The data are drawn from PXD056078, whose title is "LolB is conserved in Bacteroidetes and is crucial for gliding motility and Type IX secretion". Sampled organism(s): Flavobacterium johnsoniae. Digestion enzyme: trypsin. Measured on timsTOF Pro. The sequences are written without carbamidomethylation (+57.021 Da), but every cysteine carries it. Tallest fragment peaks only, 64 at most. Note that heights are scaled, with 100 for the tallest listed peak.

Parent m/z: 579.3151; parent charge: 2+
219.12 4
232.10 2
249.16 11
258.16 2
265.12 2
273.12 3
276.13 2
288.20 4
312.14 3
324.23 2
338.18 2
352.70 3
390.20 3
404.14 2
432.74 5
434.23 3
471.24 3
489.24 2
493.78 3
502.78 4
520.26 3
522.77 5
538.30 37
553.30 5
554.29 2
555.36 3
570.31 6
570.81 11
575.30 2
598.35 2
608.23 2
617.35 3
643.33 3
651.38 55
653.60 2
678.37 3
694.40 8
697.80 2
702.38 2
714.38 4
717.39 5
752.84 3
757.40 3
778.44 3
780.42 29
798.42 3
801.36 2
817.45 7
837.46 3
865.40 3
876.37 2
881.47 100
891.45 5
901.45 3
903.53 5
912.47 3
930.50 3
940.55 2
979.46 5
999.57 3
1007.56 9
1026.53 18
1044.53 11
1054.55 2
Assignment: LYTEISLYR - confident, 99%
Mods: none
Molecular formula: C54H84N12O16
Bond coverage: 6 of 8
Stretches of unproven order: S6-L7, Y8-R9
Annotated peaks:
219.12 4 unassigned
232.10 2 unassigned
249.16 11 a2
258.16 2 unassigned
265.12 2 internal-YT
273.12 3 unassigned
276.13 2 unassigned
288.20 4 unassigned
312.14 3 unassigned
324.23 2 unassigned
338.18 2 y2
352.70 3 unassigned
390.20 3 unassigned
404.14 2 unassigned
432.74 5 unassigned
434.23 3 y3-NH3
471.24 3 unassigned
489.24 2 b4-H2O
493.78 3 unassigned
502.78 4 unassigned
520.26 3 unassigned
522.77 5 y8 2+
538.30 37 y4
553.30 5 unassigned
554.29 2 unassigned
555.36 3 unassigned
570.31 6 p-H2O 2+
570.81 11 unassigned
575.30 2 unassigned
598.35 2 unassigned
608.23 2 unassigned
617.35 3 unassigned
643.33 3 unassigned
651.38 55 y5
653.60 2 unassigned
678.37 3 unassigned
694.40 8 unassigned
697.80 2 unassigned
702.38 2 unassigned
714.38 4 unassigned
717.39 5 unassigned
752.84 3 unassigned
757.40 3 unassigned
778.44 3 unassigned
780.42 29 y6
798.42 3 unassigned
801.36 2 unassigned
817.45 7 unassigned
837.46 3 unassigned
865.40 3 unassigned
876.37 2 unassigned
881.47 100 y7
891.45 5 unassigned
901.45 3 unassigned
903.53 5 unassigned
912.47 3 unassigned
930.50 3 unassigned
940.55 2 unassigned
979.46 5 unassigned
999.57 3 unassigned
1007.56 9 unassigned
1026.53 18 y8-H2O
1044.53 11 y8
1054.55 2 unassigned